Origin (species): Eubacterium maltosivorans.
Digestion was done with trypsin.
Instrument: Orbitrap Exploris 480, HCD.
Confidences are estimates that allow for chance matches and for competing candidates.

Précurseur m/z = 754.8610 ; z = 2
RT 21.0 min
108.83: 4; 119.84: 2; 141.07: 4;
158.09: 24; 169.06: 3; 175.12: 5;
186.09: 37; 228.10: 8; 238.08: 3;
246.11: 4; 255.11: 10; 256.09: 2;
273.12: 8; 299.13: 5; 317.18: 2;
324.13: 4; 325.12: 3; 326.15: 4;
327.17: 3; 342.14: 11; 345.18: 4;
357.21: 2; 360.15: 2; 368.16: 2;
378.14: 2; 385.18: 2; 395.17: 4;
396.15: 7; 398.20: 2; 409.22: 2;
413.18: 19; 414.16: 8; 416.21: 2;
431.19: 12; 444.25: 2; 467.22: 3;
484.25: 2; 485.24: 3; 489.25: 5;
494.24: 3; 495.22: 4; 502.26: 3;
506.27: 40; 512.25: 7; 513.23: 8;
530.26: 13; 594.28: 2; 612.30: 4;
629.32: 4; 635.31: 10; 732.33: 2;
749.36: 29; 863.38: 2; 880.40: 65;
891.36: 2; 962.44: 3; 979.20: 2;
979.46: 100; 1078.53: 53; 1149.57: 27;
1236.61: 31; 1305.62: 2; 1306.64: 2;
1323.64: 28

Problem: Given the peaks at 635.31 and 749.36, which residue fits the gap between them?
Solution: It works out to 114.05, which fits asparagine (N) (residue mass 114.04).

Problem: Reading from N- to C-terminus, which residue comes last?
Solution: R, that is, arginine.

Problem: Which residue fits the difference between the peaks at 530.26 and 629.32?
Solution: Delta = 99.06; match: valine (V) (residue mass 99.07).

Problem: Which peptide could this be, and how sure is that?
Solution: NASSAVVMNEPSFR
Confidence in the match: 0.99

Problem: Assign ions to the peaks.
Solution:
158.09	a2
169.06	b2-17
175.12	y1
186.09	b2
228.10	ASS-18 internal
246.11	ASS internal
255.11	b3-18
256.09	b3-17
273.12	b3
342.14	b4-18
345.18	SSAV internal
357.21	SAVV internal
360.15	b4
409.22	y3
413.18	b5-18
414.16	b5-17
431.19	b5
489.25	y4-17
502.26	a6
506.27	y4
512.25	b6-18
513.23	b6-17
530.26	b6
612.30	b7-17
629.32	b7
635.31	y5
732.33	y6-17
749.36	y6
863.38	y7-17
880.40	y7
962.44	y8-17
979.46	y8
1078.53	y9
1149.57	y10
1236.61	y11
1305.62	y12-18
1323.64	y12

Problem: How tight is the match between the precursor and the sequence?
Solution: m/z (calc) = 754.8617; error = -1.0 ppm.

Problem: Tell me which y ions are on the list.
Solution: y1, y3, y4, y5, y6, y7, y8, y9, y10, y11 and y12.